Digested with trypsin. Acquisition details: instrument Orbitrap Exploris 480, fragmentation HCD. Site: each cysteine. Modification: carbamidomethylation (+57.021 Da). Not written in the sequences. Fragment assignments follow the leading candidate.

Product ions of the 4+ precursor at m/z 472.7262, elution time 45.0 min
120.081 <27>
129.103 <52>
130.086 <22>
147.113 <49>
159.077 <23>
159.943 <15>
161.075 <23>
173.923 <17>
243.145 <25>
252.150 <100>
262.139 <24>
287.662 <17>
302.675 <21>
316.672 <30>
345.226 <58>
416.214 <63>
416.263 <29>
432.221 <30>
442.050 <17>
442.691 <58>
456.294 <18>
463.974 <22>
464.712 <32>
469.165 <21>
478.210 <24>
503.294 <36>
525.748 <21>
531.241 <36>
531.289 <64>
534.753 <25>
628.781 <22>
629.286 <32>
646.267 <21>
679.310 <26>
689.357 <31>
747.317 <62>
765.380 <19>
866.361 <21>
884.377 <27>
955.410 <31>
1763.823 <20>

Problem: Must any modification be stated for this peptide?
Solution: Yes, as follows: deamidation on N14.

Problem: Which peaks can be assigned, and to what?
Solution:
- 147.113: y1 +K
- 262.139: y2 +D
- 416.214: y4 +GP
- 531.241: y5 +N(+0.98)
- 646.267: y6 +D
- 747.317: y7 +T
- 884.377: y8 +H
- 442.691: y8(2+)
- 955.410: y9 +A
- 478.210: y9(2+)
- 534.753: y10(2+) +L
- 628.781: y12(2+) +GM
- 679.310: y13(2+) +T
- 432.221: b4
- 531.289: b5 +V
- 316.672: b6(2+) +T
- 689.357: b7 +G
- 129.103: y1-H2O
- 130.086: y1-NH3
- 866.361: y8-H2O
- 525.748: y10-H2O(2+)
- 503.294: a5
- 159.077: internal TG
- 469.165: internal HTDN(+0.98)
- 629.286: y12(2+)+i

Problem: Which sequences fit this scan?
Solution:
1. STRSVTGMLAHTDN(+0.98)GPDK: secure, 99%

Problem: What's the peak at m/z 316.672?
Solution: The annotation at m/z 316.672 is b6(2+), which stands for the first 6 residues (STRSVT), charge 2+.

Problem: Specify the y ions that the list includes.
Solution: y1, y2, y4, y5, y6, y7, y8, y9, y10, y12 and y13.